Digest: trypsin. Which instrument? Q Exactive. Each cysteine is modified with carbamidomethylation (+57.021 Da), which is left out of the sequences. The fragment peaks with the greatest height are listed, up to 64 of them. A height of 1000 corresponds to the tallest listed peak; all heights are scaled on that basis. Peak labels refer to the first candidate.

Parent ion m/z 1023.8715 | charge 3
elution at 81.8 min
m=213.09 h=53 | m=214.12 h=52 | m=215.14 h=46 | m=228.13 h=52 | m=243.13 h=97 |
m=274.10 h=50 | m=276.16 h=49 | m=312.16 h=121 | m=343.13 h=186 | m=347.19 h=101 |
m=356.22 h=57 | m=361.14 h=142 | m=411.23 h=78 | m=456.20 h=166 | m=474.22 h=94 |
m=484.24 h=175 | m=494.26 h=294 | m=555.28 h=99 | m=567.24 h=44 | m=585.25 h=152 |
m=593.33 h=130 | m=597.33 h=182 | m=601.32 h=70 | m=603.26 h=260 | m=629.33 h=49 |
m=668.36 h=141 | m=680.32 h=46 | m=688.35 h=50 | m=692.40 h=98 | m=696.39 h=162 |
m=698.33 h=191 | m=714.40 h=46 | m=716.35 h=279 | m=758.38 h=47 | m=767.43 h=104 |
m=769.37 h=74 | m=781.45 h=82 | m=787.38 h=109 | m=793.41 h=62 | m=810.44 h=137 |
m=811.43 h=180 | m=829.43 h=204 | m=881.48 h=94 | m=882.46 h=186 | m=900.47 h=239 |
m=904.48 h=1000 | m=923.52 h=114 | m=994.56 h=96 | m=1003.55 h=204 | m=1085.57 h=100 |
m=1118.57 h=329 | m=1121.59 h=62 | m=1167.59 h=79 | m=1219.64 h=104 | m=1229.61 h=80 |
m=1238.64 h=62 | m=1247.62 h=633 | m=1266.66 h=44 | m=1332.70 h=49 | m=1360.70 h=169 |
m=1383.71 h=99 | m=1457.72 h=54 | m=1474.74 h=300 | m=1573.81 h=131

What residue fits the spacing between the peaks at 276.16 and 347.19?
A difference of 71.03 is observed; it matches alanine (A), residue mass 71.04.

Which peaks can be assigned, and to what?
y2 = 276.16 | y3 = 347.19 | y4 = 494.26 | y5 = 593.33 | y6 = 692.40 | y8 = 904.48 | y9 = 1003.55 | y10 = 1118.57 | y11 = 1247.62 | y12 = 1360.70 | y13 = 1474.74 | y14 = 1573.81 | y20 2+ = 1085.57 | b4 = 361.14 | b5 = 474.22 | b6 = 603.26 | b7 = 716.35 | b8 = 829.43 | b9 = 900.47 | b14 = 1383.71 | y11-H2O = 1229.61 | y13-NH3 = 1457.72 | b4-H2O = 343.13 | b6-H2O = 585.25 | b7-H2O = 698.33 | b8-H2O = 811.43 | b9-H2O = 882.46 | a7 = 688.35 | internal PD = 213.09 | internal VN = 214.12 | internal TI = 215.14 | internal NI = 228.13 | internal IE = 243.13 | internal SGE = 274.10 | internal DVP = 312.16 | internal IEI = 356.22 | internal VPDV = 411.23 | internal PLSGE = 484.24 | internal PLSGEI = 597.33 | internal PDVVFA = 629.33

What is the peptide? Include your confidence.
N[Deamidated]SGTIEIIAPLSGEIVNIEDVPDVVFAEK
How sure: firm, 98%

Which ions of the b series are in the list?
b4, b5, b6, b7, b8, b9 and b14.

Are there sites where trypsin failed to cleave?
Zero missed sites.